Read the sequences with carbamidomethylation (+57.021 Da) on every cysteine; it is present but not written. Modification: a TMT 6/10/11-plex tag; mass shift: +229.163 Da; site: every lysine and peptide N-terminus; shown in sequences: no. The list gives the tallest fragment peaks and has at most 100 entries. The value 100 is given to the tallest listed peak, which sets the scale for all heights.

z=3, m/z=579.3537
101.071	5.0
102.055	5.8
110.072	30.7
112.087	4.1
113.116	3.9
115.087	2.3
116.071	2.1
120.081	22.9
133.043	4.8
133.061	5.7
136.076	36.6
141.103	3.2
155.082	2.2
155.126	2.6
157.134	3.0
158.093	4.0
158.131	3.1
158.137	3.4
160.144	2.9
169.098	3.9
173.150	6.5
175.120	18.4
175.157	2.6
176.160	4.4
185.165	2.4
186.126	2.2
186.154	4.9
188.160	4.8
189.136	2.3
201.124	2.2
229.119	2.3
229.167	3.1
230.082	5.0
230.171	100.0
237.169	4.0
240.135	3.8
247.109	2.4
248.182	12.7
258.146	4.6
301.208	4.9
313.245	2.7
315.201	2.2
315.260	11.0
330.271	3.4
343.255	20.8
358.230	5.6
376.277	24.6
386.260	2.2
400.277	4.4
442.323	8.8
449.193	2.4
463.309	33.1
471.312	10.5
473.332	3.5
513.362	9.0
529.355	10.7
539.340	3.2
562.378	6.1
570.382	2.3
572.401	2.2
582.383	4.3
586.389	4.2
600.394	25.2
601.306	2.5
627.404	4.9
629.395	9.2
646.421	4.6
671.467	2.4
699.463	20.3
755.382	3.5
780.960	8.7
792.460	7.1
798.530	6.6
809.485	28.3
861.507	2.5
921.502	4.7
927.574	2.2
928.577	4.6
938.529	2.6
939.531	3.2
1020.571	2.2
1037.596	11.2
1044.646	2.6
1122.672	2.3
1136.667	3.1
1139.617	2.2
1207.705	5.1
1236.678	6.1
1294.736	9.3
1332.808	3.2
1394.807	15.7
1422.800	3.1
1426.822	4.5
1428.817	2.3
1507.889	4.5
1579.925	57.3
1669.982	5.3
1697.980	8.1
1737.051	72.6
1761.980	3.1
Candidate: LVSAVVEYGGKR (confidence 99%)
Elemental formula: C73[13C]8H136N18[15N]2O21; Calculated mass: 1735.0398 Da; Error: -0.3 ppm; Backbone bonds with an ion: 9 of 11; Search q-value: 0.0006; From protein: Vacuolar protein sorting-associated protein 45 (VPS45, Q9NRW7); Location: 422-433; Organism: Homo sapiens; Observed mass: 1735.039 Da; Stretches of unproven order: G9-K11
Peaks accounted for: 102.06: imm. E, 112.09: imm. R-17, 136.08: imm. Y, 158.09: y_1-17, 175.12: y_1, 230.17: intact tag, 240.14: internal VSA-18, 258.15: internal VSA, 315.20: y_4-17^2+, 315.26: a_1, 343.26: b_1, 442.32: b_2, 529.36: b_3, 572.40: a_4, 582.38: b_4-18, 600.39: b_4, 629.40: y_4-17, 646.42: y_4, 671.47: a_5, 699.46: b_5, 792.46: y_5-17, 798.53: b_6, 809.49: y_5, 921.50: y_6-17, 927.57: b_7, 938.53: y_6, 1020.57: y_7-17, 1037.60: y_7, 1136.67: y_8, 1207.71: y_9, 1294.74: y_10

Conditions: Organism: Homo sapiens. The sample: strain: iPSC line with NKX2-1 GFP and SFTPC tdTomato reporters; material: iPSC-derived alveolar epithelial type 2 cells; genotype: doxycycline-inducible KRAS G12D in AAVS1; extract: whole proteome; tmt mix: doxycycline vs vehicle. The peptides come from proteins digested with trypsin. Measured on Q Exactive HF-X. The peak lists were processed by MaxQuant, which moves fragments of known charge to their 1+ m/z.